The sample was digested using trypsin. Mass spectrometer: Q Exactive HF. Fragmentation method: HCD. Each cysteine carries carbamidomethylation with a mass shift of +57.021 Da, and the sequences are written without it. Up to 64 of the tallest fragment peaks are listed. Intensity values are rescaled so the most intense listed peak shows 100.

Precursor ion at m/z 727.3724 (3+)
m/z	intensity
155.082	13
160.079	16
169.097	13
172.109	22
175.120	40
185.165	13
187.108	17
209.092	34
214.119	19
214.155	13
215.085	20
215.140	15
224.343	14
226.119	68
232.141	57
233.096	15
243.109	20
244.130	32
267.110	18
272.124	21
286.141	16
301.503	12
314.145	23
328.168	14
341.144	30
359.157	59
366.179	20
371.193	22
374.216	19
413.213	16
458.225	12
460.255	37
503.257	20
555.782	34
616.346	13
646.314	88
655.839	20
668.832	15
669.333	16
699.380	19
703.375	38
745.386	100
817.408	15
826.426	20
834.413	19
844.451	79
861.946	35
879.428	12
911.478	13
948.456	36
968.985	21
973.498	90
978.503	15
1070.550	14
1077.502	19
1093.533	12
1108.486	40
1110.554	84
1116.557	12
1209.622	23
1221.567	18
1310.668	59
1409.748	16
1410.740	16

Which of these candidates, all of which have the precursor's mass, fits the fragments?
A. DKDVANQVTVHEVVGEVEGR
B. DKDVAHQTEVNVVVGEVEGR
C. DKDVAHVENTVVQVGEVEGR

Final answer: A, DKDVANQVTVHEVVGEVEGR.

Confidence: 99%
Annotated peaks: y1 = 175.120 | y2 = 232.141 | y4 = 460.255 | y6 = 646.314 | y7 = 745.386 | y8 = 844.451 | y9 = 973.498 | y10 = 1110.554 | y10^2 = 555.782 | y11 = 1209.622 | y12 = 1310.668 | y12^2 = 655.839 | y13 = 1409.748 | y15^2 = 826.426 | y16^2 = 861.946 | y17^2 = 911.478 | y18^2 = 968.985 | b2 = 244.130 | b3 = 359.157 | b4 = 458.225 | b10 = 1070.550 | b12^2 = 668.832 | y5-H2O^2 = 286.141 | y10-NH3 = 1093.533 | b2-H2O = 226.119 | b3-H2O = 341.144 | internal NQ = 243.109 | internal HE = 267.110 | internal ANQ = 314.145 | internal VHE = 366.179 | internal VANQ = 413.213 | b12^2 M+1 = 669.333 | y13 M+1 = 1410.740